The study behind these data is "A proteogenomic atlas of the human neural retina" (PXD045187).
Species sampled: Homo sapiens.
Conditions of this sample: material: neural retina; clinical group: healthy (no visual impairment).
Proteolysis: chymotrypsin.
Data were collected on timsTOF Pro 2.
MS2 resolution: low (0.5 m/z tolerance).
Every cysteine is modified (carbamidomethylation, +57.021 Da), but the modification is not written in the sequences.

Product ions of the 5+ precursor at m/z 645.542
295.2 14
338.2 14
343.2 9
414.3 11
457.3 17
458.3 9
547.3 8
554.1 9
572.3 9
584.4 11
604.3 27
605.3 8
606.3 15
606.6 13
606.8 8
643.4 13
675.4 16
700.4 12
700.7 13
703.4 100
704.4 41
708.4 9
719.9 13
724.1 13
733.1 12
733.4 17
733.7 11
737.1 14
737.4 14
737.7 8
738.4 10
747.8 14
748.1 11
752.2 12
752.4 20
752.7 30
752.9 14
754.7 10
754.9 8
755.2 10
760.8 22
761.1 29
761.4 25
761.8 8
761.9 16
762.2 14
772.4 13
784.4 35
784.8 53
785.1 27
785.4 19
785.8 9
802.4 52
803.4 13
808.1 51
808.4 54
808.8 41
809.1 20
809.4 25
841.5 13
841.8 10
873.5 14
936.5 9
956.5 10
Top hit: SMAKEGVVAAAEKTKQGVTEAAEKTKEGVLY
Assignment confidence: high
Formula: C139H235N37O48S; Bond coverage: 8 of 30; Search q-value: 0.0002; Protein: Beta-synuclein (SNCB, Q16143); Species: Homo sapiens; Observed mass: 3222.674 Da; Order taken from the database: S1-E5, A10-K24, K26-V29, L30-Y31
Identified fragments:
295.2 14 y2
338.2 14 unassigned
343.2 9 unassigned
414.3 11 unassigned
457.3 17 unassigned
458.3 9 unassigned
547.3 8 b5
554.1 9 unassigned
572.3 9 unassigned
584.4 11 unassigned
604.3 27 b6
605.3 8 b6 13C
606.3 15 unassigned
606.6 13 unassigned
606.8 8 unassigned
643.4 13 unassigned
675.4 16 a7
700.4 12 unassigned
700.7 13 unassigned
703.4 100 b7
704.4 41 b7 13C
708.4 9 y6
719.9 13 unassigned
724.1 13 unassigned
733.1 12 unassigned
733.4 17 unassigned
733.7 11 unassigned
737.1 14 unassigned
737.4 14 unassigned
737.7 8 unassigned
738.4 10 unassigned
747.8 14 unassigned
748.1 11 unassigned
752.2 12 unassigned
752.4 20 unassigned
752.7 30 unassigned
752.9 14 unassigned
754.7 10 unassigned
754.9 8 unassigned
755.2 10 unassigned
760.8 22 unassigned
761.1 29 unassigned
761.4 25 unassigned
761.8 8 unassigned
761.9 16 unassigned
762.2 14 unassigned
772.4 13 unassigned
784.4 35 unassigned
784.8 53 y22^3
785.1 27 unassigned
785.4 19 unassigned
785.8 9 unassigned
802.4 52 b8
803.4 13 b8 13C
808.1 51 unassigned
808.4 54 y23^3
808.8 41 unassigned
809.1 20 unassigned
809.4 25 y7
841.5 13 unassigned
841.8 10 unassigned
873.5 14 b9
936.5 9 unassigned
956.5 10 unassigned